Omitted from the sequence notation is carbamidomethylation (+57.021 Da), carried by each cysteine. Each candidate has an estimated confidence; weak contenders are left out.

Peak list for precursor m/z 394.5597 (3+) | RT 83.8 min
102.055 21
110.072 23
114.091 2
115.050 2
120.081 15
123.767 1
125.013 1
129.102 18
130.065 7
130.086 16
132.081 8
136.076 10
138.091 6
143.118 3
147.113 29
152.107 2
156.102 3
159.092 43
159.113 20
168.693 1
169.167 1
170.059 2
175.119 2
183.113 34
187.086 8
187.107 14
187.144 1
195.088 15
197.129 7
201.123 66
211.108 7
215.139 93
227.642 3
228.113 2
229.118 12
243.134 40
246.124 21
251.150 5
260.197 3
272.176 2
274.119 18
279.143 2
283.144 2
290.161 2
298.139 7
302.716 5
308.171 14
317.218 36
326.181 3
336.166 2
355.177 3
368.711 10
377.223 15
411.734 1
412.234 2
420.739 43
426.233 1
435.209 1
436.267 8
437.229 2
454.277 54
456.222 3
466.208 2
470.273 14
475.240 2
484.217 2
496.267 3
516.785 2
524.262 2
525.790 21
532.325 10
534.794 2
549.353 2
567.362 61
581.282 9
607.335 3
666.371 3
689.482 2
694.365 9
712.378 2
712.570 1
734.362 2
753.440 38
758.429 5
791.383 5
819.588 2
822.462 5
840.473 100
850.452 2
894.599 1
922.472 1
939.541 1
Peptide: LEVSWLHGLK [high]
Mods: none
Calculated mass: 1180.6604 Da
Error: -2.7 ppm
Bond coverage: 9 of 9
From protein: Leucine-rich alpha-2-glycoprotein (LRG1, P02750)
Taxon: Homo sapiens
Assigned peaks: 102.055 imm E, 110.072 imm H, 129.102 y1-H2O, 130.086 y1-NH3, 147.113 y1, 159.092 imm W, 159.113 y3²⁺, 187.107 int VS, 195.088 int HG, 201.123 int EV-CO, 211.108 int EV-H2O, 215.139 a2, 227.642 y4²⁺, 229.118 int EV, 243.134 b2, 246.124 int SW-CO, 251.150 int LH, 260.197 y2, 274.119 int SW, 308.171 int LHG, 317.218 y3, 368.711 y6-NH3²⁺, 377.223 y6²⁺, 411.734 y7-H2O²⁺, 420.739 y7²⁺, 436.267 y4-H2O, 437.229 int WLH, 454.277 y4, 470.273 y8²⁺, 524.262 int SWLH, 525.790 y9-H2O²⁺, 534.794 y9²⁺, 567.362 y5, 753.440 y6, 822.462 y7-H2O, 840.473 y7, 922.472 b8, 939.541 y8

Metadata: Organism: Homo sapiens. Fragmented using HCD.